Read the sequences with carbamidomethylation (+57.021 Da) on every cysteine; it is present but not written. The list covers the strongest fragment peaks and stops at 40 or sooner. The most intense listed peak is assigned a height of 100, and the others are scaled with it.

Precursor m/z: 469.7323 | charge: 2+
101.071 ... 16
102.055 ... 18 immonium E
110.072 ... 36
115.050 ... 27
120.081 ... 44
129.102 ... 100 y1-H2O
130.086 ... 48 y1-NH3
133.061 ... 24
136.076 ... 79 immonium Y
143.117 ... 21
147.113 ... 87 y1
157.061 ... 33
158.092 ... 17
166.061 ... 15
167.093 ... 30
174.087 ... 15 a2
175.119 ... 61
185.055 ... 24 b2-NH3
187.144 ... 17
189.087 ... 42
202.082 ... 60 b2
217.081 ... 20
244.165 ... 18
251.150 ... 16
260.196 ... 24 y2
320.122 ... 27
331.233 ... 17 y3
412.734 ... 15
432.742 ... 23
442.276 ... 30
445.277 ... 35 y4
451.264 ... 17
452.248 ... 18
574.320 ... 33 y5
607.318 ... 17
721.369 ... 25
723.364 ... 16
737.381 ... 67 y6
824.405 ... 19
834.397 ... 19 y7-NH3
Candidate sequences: {"SNYENALK": "confident"}
Molecular formula: C40H63N11O15; Calculated monoisotopic mass: 937.4505 Da; Explained intensity: 49%; Backbone bonds with an ion: 6 of 7; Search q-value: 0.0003; Taxon: Mus musculus

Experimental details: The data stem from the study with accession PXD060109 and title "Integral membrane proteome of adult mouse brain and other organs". The sample derives from Mus musculus. Protein digestion was performed with trypsin.